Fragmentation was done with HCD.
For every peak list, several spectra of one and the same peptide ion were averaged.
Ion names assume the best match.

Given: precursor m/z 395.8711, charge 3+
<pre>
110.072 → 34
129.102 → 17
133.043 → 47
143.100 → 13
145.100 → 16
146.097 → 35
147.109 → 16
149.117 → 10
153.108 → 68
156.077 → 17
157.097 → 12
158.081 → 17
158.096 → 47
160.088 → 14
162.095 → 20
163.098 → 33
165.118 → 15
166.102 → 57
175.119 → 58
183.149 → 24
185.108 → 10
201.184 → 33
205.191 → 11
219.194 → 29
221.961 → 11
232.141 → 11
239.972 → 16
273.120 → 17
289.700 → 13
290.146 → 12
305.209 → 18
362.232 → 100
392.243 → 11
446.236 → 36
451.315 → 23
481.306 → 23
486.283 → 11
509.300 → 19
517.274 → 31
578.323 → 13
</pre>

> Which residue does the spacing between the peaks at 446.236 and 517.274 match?
Gap 71.038: alanine (A), residue mass 71.037.

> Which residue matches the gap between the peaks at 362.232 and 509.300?
The distance between the peaks is 147.068, which fits the residue mass of phenylalanine (F), 147.068.

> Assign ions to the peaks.
362.23 b1 | 175.12 y1 | 158.10 y1-NH3 | 133.04 C(cam) immonium | 446.24 y4 | 517.27 y5 | 481.31 a2 | 509.30 b2 | 305.21 whole tag | 273.12 y2-NH3 | 290.15 y2

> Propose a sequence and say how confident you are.
[+304.2054]-GFC[+57.0215]AGVDR - 0.99

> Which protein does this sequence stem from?
4-hydroxy-3-methylbut-2-enyl diphosphate reductase (ispH, P62623), residues 10 to 17.

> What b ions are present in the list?
b1 and b2.

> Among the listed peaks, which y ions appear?
y1, y2, y4 and y5.

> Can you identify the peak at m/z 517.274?
m/z 517.274 is identified as y5, representing the last 5 residues (AGVDR), charge 1+.